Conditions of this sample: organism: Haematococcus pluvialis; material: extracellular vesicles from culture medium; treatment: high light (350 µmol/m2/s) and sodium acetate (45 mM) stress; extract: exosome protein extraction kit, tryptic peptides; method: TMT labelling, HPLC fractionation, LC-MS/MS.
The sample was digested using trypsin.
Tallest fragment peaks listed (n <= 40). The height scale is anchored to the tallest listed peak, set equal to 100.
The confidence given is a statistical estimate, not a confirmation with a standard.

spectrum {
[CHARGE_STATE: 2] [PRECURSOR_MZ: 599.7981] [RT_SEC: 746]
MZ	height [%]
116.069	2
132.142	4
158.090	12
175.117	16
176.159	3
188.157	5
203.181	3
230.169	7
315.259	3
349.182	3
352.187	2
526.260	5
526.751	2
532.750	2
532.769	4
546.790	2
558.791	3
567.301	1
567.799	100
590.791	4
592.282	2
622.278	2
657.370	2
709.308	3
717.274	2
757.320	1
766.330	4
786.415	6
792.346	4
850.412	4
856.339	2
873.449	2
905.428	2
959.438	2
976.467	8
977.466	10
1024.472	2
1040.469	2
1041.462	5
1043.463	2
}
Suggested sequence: [TMT6plex]-LM[Oxidation]SGSESSR (99%)
PTMs: a TMT 6/10/11-plex tag on the N-terminus and oxidation on M2
Theoretical neutral mass: 1197.5862 Da
Precursor error: -3.8 ppm
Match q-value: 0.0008
Neutral mass: 1197.582 Da
Residues the ladder does not order: G4-E6
Marked peaks: 567.80 prec-CH4SO²⁺, 175.12 y1, 158.09 y1-NH3, 230.17 whole tag, 786.42 b6-CH4SO, 850.41 b6, 792.35 y8-CH4SO, 590.79 prec-H2O²⁺, 349.18 y3, 315.26 a1, 709.31 y7, 622.28 y6, 873.45 b7-CH4SO, 657.37 b5-CH4SO, 1024.47 b8, 856.34 y8